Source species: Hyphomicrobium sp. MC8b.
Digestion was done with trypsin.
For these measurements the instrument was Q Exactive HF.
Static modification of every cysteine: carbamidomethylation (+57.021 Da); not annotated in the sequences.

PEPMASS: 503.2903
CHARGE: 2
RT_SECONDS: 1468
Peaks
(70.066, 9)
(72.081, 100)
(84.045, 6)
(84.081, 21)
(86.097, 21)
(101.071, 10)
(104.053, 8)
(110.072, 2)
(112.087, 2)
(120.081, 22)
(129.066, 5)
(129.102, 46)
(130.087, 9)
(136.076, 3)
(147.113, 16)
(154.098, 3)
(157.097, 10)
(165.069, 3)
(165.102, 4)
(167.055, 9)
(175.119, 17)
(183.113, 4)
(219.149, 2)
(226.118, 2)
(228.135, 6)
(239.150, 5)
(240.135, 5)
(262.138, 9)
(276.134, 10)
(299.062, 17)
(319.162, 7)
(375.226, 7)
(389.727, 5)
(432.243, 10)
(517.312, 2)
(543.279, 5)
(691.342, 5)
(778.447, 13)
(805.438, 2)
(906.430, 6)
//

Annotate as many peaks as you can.
147.113 = y1 +K, 262.138 = y2 +D, 375.226 = y3 +L, 778.447 = y6 +FQK, 389.727 = y6^2+, 129.066 = b2 +AG, 228.135 = b3 +V, 129.102 = y1-H2O, 130.087 = y1-NH3, 101.071 = a2, 157.097 = internal-GV, 276.134 = internal-FQ, 517.312 = internal-FQKL, 72.081 = imm V, 84.045 = imm Q-NH3, 84.081 = imm K-NH3, 86.097 = imm L/I, 120.081 = imm F

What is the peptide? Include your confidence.
AGVFQKLDK (prob. 0.98)

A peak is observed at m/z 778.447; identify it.
m/z 778.447: y6, the last 6 residues (FQKLDK), charge 1+.

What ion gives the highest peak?
At m/z 72.081: imm V, corresponding to the immonium ion of valine.